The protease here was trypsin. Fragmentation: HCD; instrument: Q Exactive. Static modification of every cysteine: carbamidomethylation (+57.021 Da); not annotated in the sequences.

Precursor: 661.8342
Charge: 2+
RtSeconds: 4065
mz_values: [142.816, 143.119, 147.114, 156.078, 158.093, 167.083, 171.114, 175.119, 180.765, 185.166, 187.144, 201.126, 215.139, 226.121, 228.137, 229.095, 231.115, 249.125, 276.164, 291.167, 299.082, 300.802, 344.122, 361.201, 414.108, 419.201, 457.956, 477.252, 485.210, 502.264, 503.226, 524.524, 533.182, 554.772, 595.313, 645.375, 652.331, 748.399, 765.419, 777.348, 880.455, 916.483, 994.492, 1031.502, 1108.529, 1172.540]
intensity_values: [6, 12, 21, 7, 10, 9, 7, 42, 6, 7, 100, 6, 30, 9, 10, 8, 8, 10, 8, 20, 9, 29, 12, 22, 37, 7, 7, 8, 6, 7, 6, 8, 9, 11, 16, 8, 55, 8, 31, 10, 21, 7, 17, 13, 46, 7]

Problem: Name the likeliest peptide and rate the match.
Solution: TLNNDLGPHWR
Confidence in the match: 0.99

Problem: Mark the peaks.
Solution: 143.119 int LG-CO, 158.093 y1-NH3, 171.114 int LG, 175.119 y1, 187.144 a2, 215.139 b2, 228.137 int LN, 229.095 int NN, 344.122 int NND, 361.201 y2, 554.772 y9++, 595.313 y4, 652.331 y5, 748.399 y6-NH3, 765.419 y6, 880.455 y7, 994.492 y8, 1108.529 y9

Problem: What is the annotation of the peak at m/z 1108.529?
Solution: Peak at m/z 1108.529, assigned y9: the last 9 residues (NNDLGPHWR), charge 1+.

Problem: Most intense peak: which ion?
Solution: The ion observed at m/z 187.144 is a2. It represents the first 2 residues (TL), charge 1+, minus CO.